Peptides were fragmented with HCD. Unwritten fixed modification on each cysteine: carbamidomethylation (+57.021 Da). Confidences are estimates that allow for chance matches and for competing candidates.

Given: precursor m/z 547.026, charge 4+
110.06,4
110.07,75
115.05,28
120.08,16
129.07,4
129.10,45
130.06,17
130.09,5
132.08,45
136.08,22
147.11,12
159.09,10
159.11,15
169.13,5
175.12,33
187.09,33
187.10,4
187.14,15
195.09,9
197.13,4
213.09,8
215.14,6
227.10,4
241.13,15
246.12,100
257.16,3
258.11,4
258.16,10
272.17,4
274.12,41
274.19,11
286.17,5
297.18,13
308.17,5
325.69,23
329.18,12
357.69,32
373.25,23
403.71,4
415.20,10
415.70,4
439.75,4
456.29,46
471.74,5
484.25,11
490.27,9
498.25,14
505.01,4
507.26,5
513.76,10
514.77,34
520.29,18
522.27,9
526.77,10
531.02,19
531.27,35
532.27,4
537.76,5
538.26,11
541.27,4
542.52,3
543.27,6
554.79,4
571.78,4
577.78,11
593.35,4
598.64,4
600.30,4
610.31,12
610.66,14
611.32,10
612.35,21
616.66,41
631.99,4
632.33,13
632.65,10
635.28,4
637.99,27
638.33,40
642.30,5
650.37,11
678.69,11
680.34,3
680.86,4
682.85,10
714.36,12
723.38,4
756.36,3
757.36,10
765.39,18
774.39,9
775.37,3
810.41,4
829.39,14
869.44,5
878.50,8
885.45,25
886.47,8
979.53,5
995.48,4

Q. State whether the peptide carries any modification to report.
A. Yes. Modification(s): oxidation on M15.

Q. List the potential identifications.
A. SWTRPEKQETLDGHM[Oxidation]VVR
Conf.: 0.99

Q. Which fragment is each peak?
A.
m/z 175.12: y1 +R
m/z 274.19: y2 +V
m/z 373.25: y3 +V
m/z 520.29: y4 +M[Oxidation]
m/z 329.18: y5(2+) +H
m/z 714.36: y6 +G
m/z 357.69: y6(2+)
m/z 829.39: y7 +D
m/z 415.20: y7(2+)
m/z 471.74: y8(2+) +L
m/z 522.27: y9(2+) +T
m/z 637.99: y16(3+)
m/z 274.12: b2 +SW
m/z 757.36: b6
m/z 885.45: b7 +K
m/z 507.26: b8(2+) +Q
m/z 571.78: b9(2+) +E
m/z 257.16: y2-NH3
m/z 456.29: y4-CH4SO
m/z 297.18: y5-CH4SO(2+)
m/z 650.37: y6-CH4SO
m/z 325.69: y6-CH4SO(2+)
m/z 765.39: y7-CH4SO
m/z 439.75: y8-CH4SO(2+)
m/z 979.53: y9-CH4SO
m/z 490.27: y9-CH4SO(2+)
m/z 577.78: y10-H2O(2+)
m/z 642.30: y11-NH3(2+)
m/z 610.31: b5-H2O
m/z 756.36: b13-NH3(2+)
m/z 246.12: a2
m/z 531.02: p-CH4SO(4+)
m/z 542.52: p-H2O(4+)
m/z 187.14: int(TL-CO)
m/z 195.09: int(GH)
m/z 197.13: int(TL-H2O)
m/z 215.14: int(TL)
m/z 227.10: int(PE)
m/z 258.11: int(QE)
m/z 258.16: int(TR)
m/z 484.25: int(TRPE)
m/z 110.07: immonium H
m/z 159.09: immonium W
m/z 531.27: p-CH4SO(4+)+i
m/z 638.33: y16(3+)+i

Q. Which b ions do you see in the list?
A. b2, b6, b7, b8 and b9.

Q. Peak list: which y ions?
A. y1, y2, y3, y4, y5, y6, y7, y8, y9 and y16.

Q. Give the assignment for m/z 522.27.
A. The peak at m/z 522.27 comes from y9(2+), that is, the last 9 residues (TLDGHMVVR), charge 2+.

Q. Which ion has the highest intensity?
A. The ion at m/z 246.12 is a2, corresponding to the first 2 residues (SW), charge 1+, minus CO.